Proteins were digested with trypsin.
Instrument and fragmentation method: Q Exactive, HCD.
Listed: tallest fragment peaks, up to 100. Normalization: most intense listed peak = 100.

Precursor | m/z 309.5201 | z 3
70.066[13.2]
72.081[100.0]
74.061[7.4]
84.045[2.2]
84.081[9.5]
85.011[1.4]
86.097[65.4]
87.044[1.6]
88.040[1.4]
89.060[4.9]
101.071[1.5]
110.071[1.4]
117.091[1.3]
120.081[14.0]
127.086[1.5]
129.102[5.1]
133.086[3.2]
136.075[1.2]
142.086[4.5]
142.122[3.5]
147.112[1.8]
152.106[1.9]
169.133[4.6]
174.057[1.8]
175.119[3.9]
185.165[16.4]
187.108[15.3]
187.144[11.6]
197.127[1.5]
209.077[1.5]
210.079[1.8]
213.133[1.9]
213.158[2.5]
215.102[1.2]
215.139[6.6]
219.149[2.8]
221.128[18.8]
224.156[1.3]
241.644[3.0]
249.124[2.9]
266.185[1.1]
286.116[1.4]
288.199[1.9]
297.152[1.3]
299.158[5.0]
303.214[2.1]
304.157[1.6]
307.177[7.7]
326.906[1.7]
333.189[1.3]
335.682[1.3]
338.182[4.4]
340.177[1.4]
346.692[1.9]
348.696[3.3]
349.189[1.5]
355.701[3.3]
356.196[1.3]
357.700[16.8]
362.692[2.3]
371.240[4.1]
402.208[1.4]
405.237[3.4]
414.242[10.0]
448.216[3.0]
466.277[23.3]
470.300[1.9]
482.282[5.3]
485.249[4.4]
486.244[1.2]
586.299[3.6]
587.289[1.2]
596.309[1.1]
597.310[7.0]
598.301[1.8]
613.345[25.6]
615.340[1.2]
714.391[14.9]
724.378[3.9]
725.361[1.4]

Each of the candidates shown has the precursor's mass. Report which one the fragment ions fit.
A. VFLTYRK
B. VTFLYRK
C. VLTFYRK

VLTFYRK (C).

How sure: 99%
Peak labels:
147.112	y1
74.061	y1^2
303.214	y2
466.277	y3
613.345	y4
307.177	y4^2
714.391	y5
357.700	y5^2
414.242	y6^2
213.158	b2
129.102	y1-18
348.696	y5-18^2
349.189	y5-17^2
405.237	y6-18^2
185.165	a2
187.144	int. LT-28
197.127	int. LT-18
215.139	int. LT
221.128	int. TF-28
249.124	int. TF
72.081	immonium V
84.081	immonium K-17
86.097	immonium L/I
120.081	immonium F
136.075	immonium Y